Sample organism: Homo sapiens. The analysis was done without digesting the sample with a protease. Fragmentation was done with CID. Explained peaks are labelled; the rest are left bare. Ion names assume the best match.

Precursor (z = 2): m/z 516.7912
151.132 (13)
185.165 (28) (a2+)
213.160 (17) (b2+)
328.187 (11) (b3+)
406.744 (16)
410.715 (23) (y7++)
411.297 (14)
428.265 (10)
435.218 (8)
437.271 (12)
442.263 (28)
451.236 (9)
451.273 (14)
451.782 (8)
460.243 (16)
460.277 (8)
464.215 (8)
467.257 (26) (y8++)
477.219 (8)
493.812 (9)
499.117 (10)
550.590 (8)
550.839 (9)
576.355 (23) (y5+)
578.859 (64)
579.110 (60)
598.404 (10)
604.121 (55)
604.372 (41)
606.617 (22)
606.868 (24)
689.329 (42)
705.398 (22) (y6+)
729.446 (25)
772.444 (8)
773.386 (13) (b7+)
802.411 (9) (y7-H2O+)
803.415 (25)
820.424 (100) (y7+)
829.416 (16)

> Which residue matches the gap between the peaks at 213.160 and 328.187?
The distance between the peaks is 115.027, which fits the residue mass of aspartate (D), 115.027.

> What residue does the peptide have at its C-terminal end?
Leucine or isoleucine (L/I)

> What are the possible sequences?
VLDEGKMKL [0.99]

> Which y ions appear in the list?
y5, y6, y7 and y8.

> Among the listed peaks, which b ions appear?
b2, b3 and b7.